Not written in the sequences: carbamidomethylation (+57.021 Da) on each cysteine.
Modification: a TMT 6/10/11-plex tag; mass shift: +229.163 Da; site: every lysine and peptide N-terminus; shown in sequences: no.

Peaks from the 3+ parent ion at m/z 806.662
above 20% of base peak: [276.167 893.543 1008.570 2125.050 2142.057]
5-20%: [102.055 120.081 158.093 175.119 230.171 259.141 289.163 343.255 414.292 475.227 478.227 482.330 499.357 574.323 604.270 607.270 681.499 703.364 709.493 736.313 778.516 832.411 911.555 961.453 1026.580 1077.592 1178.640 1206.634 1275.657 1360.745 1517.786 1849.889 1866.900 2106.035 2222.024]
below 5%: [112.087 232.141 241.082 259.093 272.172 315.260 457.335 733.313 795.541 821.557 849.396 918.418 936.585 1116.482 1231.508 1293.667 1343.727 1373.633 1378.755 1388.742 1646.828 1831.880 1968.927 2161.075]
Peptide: LRPIS[Phospho]DDS[Phospho]ES[Phospho]IEESDTR
Certainty: low
Other contenders: n/a
Peak identities: [(175.12, "y1"), (276.17, "y2"), (478.23, "y4"), (607.27, "y5"), (736.31, "y6"), (849.40, "y7"), (343.26, "b1"), (499.36, "b2"), (709.49, "b4"), (158.09, "y1-NH3"), (259.14, "y2-NH3"), (918.42, "y8-H3PO4"), (482.33, "b2-NH3"), (778.52, "b5-H3PO4"), (893.54, "b6-H3PO4"), (1008.57, "b7-H3PO4"), (315.26, "a1"), (681.50, "a4"), (241.08, "internal EE-H2O"), (259.09, "internal EE"), (102.06, "imm. E"), (112.09, "imm. R-NH3"), (230.17, "intact tag")]

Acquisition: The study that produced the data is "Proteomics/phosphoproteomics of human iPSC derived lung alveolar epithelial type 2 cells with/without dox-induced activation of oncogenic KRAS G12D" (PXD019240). The sample was sourced from Homo sapiens. Proteolysis was carried out with trypsin. Data were collected on Q Exactive HF-X. Processing: isotope clusters collapsed and converted to charge 1; other peaks left as measured.